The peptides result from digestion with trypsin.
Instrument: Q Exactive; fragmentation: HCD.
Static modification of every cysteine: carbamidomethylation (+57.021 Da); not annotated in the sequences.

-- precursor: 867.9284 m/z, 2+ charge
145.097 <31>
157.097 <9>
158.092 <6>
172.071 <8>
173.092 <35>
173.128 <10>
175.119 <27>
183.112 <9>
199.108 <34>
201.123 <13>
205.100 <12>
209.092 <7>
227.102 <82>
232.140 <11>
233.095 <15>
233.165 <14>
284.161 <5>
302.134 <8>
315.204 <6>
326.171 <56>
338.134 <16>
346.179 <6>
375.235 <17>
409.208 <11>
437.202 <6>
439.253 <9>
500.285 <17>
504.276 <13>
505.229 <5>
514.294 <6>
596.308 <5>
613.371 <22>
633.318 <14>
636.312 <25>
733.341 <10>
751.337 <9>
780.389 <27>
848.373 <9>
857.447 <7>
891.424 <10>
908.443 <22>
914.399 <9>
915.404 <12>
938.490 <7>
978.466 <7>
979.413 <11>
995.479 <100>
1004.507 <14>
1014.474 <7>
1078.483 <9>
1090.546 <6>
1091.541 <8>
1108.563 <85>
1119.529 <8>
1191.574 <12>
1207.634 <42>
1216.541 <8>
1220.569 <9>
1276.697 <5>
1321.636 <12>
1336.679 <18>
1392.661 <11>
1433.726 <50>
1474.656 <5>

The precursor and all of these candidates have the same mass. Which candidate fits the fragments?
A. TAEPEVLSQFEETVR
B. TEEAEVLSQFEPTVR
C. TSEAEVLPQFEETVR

Result: A, TAEPEVLSQFEETVR. b and y ions matched to peaks: 13 for A, 2 for B and 6 for C.

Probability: 99%
Assigned peaks:
- 145.097: a2
- 158.092: y1-NH3
- 173.092: b2
- 173.128: LS-CO internal
- 175.119: y1
- 183.112: LS-H2O internal
- 199.108: EP-CO internal
- 201.123: LS internal
- 209.092: EP-H2O internal
- 227.102: EP internal
- 302.134: b3
- 326.171: PEV internal
- 375.235: y3
- 439.253: PEVL internal
- 504.276: y4
- 633.318: y5
- 780.389: y6
- 891.424: y7-NH3
- 908.443: y7
- 995.479: y8
- 1090.546: y9-H2O
- 1091.541: y9-NH3
- 1108.563: y9
- 1207.634: y10
- 1336.679: y11
- 1433.726: y12